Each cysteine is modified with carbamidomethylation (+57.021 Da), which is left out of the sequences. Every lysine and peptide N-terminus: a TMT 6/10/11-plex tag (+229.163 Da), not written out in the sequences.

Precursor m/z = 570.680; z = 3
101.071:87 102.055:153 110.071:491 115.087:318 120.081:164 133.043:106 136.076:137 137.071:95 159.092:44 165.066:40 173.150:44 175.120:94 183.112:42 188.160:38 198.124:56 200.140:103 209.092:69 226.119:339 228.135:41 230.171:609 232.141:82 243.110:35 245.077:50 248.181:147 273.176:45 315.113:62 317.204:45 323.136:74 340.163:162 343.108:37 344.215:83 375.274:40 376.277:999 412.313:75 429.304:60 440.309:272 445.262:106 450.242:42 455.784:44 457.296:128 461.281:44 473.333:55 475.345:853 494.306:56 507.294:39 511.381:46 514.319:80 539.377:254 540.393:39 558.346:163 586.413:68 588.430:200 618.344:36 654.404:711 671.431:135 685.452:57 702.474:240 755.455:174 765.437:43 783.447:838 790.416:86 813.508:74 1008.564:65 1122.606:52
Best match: PLVDEPQNLVK
How sure: very strong
Monoisotopic mass: 1709.0129 Da; Share of listed intensity explained: 66%; Backbone bonds with an ion: 8 of 10; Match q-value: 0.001; Stretches of unproven order: P1-L2, P6-Q7
Explained peaks: {"imm(Q)": 101.071, "imm(E)": 102.055, "int(PQ-CO)": 198.124, "int(NL-CO)": 200.140, "int(PQ)": 226.119, "int(NL)": 228.135, "whole tag": 230.171, "int(QN)": 243.110, "int(DE)": 245.077, "int(PQN)": 340.163, "y1": 376.277, "a2": 412.313, "b2": 440.309, "y6-NH3²⁺": 455.784, "y2": 475.345, "a3": 511.381, "b3": 539.377, "y3": 588.430, "b4": 654.404, "y4-NH3": 685.452, "y4": 702.474, "a5": 755.455, "b5-H2O": 765.437, "b5": 783.447, "y5-NH3": 813.508, "b7": 1008.564, "b8": 1122.606}

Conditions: The sample was taken from Canis lupus. Serum proteins reduced, alkylated, acetone precipitated, trypsin digested, TMT six-plex labeled, combined with internal standard pool; nanoLC C18 120 min gradient, Q Exactive Plus DDA Top8. Sample details: material: serum. The digest was prepared with trypsin.